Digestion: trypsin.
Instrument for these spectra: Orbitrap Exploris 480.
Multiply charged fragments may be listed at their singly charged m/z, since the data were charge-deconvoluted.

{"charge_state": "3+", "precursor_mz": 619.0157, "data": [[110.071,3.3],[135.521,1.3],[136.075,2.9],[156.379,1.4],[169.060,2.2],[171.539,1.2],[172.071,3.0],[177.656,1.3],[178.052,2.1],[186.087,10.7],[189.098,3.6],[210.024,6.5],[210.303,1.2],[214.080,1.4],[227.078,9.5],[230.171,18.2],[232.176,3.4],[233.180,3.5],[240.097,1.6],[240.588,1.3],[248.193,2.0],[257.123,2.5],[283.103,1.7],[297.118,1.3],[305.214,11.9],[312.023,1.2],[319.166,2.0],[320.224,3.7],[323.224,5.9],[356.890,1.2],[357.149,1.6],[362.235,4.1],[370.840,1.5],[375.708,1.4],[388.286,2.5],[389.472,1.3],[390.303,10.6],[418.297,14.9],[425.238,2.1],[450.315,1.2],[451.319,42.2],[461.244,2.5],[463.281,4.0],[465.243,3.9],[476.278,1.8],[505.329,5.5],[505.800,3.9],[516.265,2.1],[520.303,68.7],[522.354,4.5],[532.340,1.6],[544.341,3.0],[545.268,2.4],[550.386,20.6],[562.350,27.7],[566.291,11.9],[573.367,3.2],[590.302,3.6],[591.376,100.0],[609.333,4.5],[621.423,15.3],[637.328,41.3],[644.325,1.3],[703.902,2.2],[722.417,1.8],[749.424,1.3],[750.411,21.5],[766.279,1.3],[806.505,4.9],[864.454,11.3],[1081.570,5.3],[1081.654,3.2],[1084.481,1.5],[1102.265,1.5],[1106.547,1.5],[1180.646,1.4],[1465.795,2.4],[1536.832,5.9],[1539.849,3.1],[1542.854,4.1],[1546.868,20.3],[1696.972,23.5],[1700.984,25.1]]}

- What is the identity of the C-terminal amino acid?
  Lysine, i.e. K.

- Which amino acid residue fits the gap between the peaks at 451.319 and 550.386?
  The interval measures 99.067 and matches valine (V), residue mass 99.068.

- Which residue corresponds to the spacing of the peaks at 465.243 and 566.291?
  For a gap of 101.048, the match is threonine (T), with residue mass 101.048.

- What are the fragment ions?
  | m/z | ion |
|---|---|
| 451.319 | y1 |
| 637.328 | b3 |
| 750.411 | b4 |
| 550.386 | y2 |
| 621.423 | y3 |
| 566.291 | b2 |
| 305.214 | whole tag |
| 864.454 | b5 |
| 806.505 | y5 |
| 609.333 | a3 |
| 465.243 | b1 |
| 257.123 | int. GQA |
| 722.417 | a4 |
| 357.149 | int. NGQG |
| 1106.547 | b8 |

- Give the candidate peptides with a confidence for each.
  [TMTpro]-C[Carbamidomethyl]TAINGQGQAVK[TMTpro]
Match probability: 99%

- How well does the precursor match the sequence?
  Error in ppm: -1.4 (calculated m/z 619.0166).

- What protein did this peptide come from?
  Intercellular adhesion molecule 5 (Icam5, D4A435), residues 470 to 481.

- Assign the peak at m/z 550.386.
  The signal at m/z 550.386 is annotated y2: the last 2 residues (VK), charge 1+.